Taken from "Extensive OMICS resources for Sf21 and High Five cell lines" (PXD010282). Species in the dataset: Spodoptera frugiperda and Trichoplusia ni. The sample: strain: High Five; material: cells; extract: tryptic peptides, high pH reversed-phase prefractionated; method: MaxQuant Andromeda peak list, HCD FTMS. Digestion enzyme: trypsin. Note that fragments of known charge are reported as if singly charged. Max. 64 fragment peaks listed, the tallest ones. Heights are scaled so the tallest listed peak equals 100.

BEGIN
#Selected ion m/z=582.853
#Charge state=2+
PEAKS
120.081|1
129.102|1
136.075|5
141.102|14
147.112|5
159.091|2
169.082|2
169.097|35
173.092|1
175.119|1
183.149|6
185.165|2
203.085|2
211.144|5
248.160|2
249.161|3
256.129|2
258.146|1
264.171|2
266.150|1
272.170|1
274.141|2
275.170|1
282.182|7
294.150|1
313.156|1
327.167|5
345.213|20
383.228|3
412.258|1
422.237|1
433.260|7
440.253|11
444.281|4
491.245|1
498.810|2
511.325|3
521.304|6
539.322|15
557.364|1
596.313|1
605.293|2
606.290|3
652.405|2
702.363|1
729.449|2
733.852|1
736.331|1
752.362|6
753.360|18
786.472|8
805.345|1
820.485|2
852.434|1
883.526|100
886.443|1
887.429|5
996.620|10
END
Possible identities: {"APLPGTALVPTK": "moderate", "APIPGTALVPTK": "very weak"}
Explained peaks (top candidate): 129.102 (y1-H2O+) | 141.102 (a2+) | 147.112 (y1+) | 169.097 (b2+) | 173.092 (TA internal) | 183.149 (PL-CO internal) | 211.144 (PL internal) | 248.160 (y2+) | 256.129 (PGT internal) | 264.171 (b3-H2O+) | 282.182 (b3+) | 327.167 (PGTA internal) | 345.213 (y3+) | 433.260 (y9-H2O++) | 440.253 (PGTAL internal) | 444.281 (y4+) | 498.810 (y10++) | 539.322 (PGTALV internal) | 557.364 (y5+) | 729.449 (y7+) | 786.472 (y8+) | 820.485 (b9+) | 883.526 (y9+) | 996.620 (y10+)